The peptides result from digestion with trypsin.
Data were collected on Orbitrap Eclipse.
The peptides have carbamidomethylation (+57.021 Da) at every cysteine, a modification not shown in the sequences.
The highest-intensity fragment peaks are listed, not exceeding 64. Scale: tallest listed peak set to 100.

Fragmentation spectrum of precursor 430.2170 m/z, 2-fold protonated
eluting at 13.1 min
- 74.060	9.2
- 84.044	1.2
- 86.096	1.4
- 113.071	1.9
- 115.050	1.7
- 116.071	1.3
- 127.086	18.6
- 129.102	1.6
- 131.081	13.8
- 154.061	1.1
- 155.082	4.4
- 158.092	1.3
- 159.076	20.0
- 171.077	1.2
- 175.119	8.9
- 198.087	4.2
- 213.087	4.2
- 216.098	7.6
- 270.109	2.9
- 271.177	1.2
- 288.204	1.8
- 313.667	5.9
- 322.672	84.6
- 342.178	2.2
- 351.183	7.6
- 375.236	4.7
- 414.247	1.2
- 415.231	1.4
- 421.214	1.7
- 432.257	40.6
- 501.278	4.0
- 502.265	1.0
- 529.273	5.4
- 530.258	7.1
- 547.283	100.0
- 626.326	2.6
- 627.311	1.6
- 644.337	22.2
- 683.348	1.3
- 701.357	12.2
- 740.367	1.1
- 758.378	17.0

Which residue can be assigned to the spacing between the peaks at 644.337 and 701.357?
The gap equals 57.020 and corresponds to glycine (G), which has a residue mass of 57.021.

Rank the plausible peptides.
TGGPN(+0.98)GSIR
Confidence: very strong

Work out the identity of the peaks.
547.283: y5 | 322.672: y6++ | 432.257: y4 | 644.337: y6 | 159.076: b2 | 127.086: internal GP-CO | 758.378: y8 | 131.081: a2 | 701.357: y7 | 74.060: a1 | 175.119: y1 | 351.183: y7++ | 216.098: b3 | 530.258: y5-NH3 | 313.667: y6-H2O++ | 529.273: y5-H2O | 375.236: y3 | 155.082: internal GP | 213.087: internal PN(+0.98) | 198.087: b3-H2O | 270.109: internal GPN(+0.98) | 626.326: y6-H2O | 342.178: y7-H2O++ | 288.204: y2 | 421.214: p-H2O++ | 115.050: internal GG | 627.311: y6-NH3 | 415.231: y4-NH3 | 86.096: immonium L/I | 683.348: y7-H2O | 158.092: y1-NH3 | 271.177: y2-NH3 | 414.247: y4-H2O | 740.367: y8-H2O

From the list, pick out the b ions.
b2 and b3.

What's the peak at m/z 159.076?
mz=159.076; ion=b2; description=the first 2 residues (TG), charge 1+

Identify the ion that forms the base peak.
The annotation at m/z 547.283 is y5, which stands for the last 5 residues (NGSIR), charge 1+.

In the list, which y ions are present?
y1, y2, y3, y4, y5, y6, y7 and y8.